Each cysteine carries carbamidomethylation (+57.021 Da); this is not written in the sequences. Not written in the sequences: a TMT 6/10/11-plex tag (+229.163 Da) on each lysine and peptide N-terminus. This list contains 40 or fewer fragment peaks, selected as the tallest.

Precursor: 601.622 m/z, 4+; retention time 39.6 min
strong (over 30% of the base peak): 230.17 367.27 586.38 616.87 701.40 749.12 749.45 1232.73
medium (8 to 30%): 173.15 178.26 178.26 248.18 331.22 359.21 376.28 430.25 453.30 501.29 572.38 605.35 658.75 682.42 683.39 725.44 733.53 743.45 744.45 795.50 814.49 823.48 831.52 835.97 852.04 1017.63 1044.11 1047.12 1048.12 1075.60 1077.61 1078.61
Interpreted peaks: {"y1": 376.28, "y2": 733.53, "y2++": 367.27, "y4++": 453.30, "y7": 1232.73, "y7++": 616.87, "y8++": 795.50, "y9++": 852.04, "y12+++": 658.75, "y13+++": 682.42, "b1": 359.21, "b2": 430.25, "b3": 501.29, "b5": 701.40, "b6": 814.49, "b7++": 586.38, "b12++": 835.97, "b5-H2O": 683.39, "a1": 331.22, "cleaved tag": 230.17}
Matches: {"EAATVIKPTEGDKK": "very strong"}
Molecular formula: C96[13C]16H191N21[15N]4O31; Theoretical neutral mass: 2402.4556 Da; Share of listed intensity explained: 58%; Cleavages seen: 9 of 13; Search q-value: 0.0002; Residues the ladder does not order: T4-V5, P8-E10, G11-D12

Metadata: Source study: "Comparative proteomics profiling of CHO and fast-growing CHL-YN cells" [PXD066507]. The sample comes from Cricetulus griseus. Conditions of this sample: tmt channels: CHO-K1-IgG cells, CHL-YN-IgG cells, lung tissue (triplicates); fraction: 12. The enzyme used for digestion was trypsin. Instrument: Orbitrap Fusion Lumos (fragmentation by HCD).